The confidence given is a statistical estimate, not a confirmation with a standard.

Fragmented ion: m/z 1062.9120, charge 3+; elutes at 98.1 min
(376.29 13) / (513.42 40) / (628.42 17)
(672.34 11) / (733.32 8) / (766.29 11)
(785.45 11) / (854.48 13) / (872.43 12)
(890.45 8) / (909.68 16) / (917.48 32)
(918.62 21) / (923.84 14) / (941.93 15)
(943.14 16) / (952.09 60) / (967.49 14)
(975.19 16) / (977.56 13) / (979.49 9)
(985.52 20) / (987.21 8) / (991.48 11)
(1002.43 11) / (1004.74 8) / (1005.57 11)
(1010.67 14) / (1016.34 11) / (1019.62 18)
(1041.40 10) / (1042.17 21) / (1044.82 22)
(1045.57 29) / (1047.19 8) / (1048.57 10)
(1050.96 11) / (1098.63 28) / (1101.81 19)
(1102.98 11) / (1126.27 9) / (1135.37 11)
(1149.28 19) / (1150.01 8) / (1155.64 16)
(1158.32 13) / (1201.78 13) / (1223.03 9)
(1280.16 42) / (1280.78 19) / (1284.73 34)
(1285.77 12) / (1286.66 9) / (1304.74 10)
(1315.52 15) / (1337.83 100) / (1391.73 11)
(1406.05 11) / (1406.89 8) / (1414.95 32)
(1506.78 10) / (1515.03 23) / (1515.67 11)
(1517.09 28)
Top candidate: [TMT6plex]-EAGAGGLSIAVEGPSK[TMT6plex]AEITFDDHK[TMT6plex]
Confidence in the match: 0.99
Calculated monoisotopic mass: 3185.7177 Da
Intensity explained: 58%
Bond coverage: 18 of 24
Measured neutral mass: 3185.714 Da
Residues the ladder does not order: A2-A4, A10-V11, P14-K16
Ions assigned: 376.29 -> y1, 513.42 -> y2, 628.42 -> y3, 672.34 -> b6, 785.45 -> b7, 854.48 -> b8-18, 872.43 -> b8 or y5-18, 890.45 -> y5, 923.84 -> y12^2+, 941.93 -> b16^2+, 952.09 -> y13^2+, 967.49 -> b9-18, 977.56 -> b17^2+, 985.52 -> b9, 991.48 -> y6, 1042.17 -> b18^2+, 1098.63 -> b19^2+, 1101.81 -> y16^2+, 1149.28 -> b20^2+ or y17-18^2+, 1155.64 -> b11, 1158.32 -> y17^2+, 1201.78 -> y18^2+, 1223.03 -> b21^2+, 1280.16 -> b22^2+, 1284.73 -> b12, 1285.77 -> b12 M+1, 1304.74 -> y9, 1315.52 -> y21^2+, 1337.83 -> b23^2+, 1414.95 -> y24^2+

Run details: Species sampled: Homo sapiens. Sample conditions: fraction: 2. Protein cleavage by trypsin. Fragment spectra were generated by CID and measured on Orbitrap Fusion Lumos. Fragment masses are of low resolution, good to about 0.5 m/z.